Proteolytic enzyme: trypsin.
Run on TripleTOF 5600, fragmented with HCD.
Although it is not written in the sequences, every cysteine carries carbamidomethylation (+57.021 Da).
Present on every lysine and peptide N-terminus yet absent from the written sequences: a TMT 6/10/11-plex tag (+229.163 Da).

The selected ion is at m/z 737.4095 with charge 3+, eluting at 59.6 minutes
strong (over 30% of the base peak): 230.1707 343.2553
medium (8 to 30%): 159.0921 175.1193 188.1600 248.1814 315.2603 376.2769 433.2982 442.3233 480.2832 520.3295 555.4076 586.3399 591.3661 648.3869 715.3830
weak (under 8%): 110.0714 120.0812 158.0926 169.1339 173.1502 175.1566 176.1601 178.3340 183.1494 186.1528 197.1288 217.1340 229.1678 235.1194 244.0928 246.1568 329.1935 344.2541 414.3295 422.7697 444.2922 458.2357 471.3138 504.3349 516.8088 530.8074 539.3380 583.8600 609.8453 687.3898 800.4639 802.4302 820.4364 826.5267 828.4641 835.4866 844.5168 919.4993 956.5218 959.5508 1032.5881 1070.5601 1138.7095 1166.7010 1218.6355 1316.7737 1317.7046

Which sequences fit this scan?
KAADDTWEPFASGK
Match probability: 99%

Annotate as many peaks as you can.
120.0812,Imm-F
159.0921,Imm-W
230.1707,cleaved tag
376.2769,y1
422.7697,b4(2+)
433.2982,y2
480.2832,b5(2+)
520.3295,y3
530.8074,b6(2+)
591.3661,y4
826.5267,b4-18
835.4866,y6
959.5508,b5
Probably mixed in: LQDEIQNMKEEM(+15.99)AR/3 at m/z 737.05, with y1 175.1193, y2 246.1568, b2 471.3138, b3 586.3399, b4 715.3830, b5 828.4641, b6 956.5218